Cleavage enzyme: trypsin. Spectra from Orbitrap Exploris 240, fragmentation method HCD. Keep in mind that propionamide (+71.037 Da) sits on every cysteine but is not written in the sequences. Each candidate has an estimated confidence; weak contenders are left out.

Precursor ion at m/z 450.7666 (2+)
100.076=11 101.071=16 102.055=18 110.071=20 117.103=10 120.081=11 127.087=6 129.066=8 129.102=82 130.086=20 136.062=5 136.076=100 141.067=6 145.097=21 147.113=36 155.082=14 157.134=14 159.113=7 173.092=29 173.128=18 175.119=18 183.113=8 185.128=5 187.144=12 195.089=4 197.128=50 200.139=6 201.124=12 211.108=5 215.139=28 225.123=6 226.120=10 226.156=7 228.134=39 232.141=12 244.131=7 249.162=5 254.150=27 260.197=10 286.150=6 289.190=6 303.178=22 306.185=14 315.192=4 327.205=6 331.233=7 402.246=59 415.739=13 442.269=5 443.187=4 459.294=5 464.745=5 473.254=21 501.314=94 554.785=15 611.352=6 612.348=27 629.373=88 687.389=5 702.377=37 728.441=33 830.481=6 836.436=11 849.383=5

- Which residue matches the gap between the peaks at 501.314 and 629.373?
  Gap 128.059: glutamine (Q), residue mass 128.059.

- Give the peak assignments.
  [(175.119, "y1 +R"), (232.141, "y2 +G"), (303.178, "y3 +A"), (402.246, "y4 +V"), (501.314, "y5 +V"), (629.373, "y6 +Q"), (315.192, "y6(2+)"), (728.441, "y7 +V"), (173.092, "b2 +AT"), (286.150, "y3-NH3"), (612.348, "y6-NH3"), (155.082, "b2-H2O"), (254.150, "b3-H2O"), (145.097, "a2"), (228.134, "int(VAG)"), (327.205, "int(VQV)"), (101.071, "imm. Q")]

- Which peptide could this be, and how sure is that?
  ATVQVVAGR - confident

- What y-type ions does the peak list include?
  y1, y2, y3, y4, y5, y6 and y7.

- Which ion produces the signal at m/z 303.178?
  m/z 303.178 is y3: the last 3 residues (AGR), charge 1+.

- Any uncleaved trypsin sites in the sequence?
  No missed sites.

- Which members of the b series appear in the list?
  b2.